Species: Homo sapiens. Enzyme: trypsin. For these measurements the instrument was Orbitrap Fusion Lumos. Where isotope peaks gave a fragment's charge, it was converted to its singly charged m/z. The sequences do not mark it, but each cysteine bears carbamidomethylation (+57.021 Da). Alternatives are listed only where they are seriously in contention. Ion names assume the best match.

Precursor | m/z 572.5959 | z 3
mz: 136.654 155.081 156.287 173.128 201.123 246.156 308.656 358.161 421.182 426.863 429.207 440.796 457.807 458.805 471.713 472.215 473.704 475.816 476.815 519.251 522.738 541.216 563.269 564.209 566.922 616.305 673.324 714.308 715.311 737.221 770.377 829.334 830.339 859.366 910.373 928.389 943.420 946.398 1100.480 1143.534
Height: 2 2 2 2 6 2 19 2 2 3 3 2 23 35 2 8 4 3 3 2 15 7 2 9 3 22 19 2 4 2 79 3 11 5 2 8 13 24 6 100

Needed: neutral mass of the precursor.
Evaluating 3 × (m/z − 1.00728) gives 1714.766 Da.

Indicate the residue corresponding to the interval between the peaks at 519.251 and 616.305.
The separation is 97.054, consistent with proline (P) at residue mass 97.053.

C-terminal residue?
That is arginine (R).

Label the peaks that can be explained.
y(2) +AR = 246.156, y(5) +GSE = 519.251, y(6) +P = 616.305, y(6)++ = 308.656, y(7) +G = 673.324, y(8) +P = 770.377, b(2) +GP = 155.081, b(8) = 859.366, b(9) +S = 946.398, b(9)++ = 473.704, b(11) +PG = 1100.480, b(8)-H2O++ = 421.182, b(9)-H2O = 928.389, precursor-NH3+++ = 566.922, internal-PHHLDN(deam) = 715.311

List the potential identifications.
{"GPHHLDN(deam)SSPGPGSEAR": "fairly high, 90%"}

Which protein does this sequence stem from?
Ataxin-2-like protein (ATXN2L, Q8WWM7), residues 383 to 399.

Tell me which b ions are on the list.
b2, b8, b9 and b11.